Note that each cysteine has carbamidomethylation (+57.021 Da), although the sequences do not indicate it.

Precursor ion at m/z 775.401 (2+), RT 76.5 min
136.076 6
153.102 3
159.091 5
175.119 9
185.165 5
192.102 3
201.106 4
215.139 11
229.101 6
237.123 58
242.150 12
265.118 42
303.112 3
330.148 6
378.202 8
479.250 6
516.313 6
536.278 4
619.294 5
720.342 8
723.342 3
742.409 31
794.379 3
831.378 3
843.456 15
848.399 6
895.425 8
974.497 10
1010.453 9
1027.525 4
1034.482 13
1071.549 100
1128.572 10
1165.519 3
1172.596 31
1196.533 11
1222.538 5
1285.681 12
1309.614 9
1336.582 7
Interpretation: not identified
Measured neutral mass: 1548.787 Da

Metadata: Sample species: Cajanus cajan. Sample details: material: leaf. Proteins were proteolysed with trypsin. Note that the instrument was Q Exactive HF.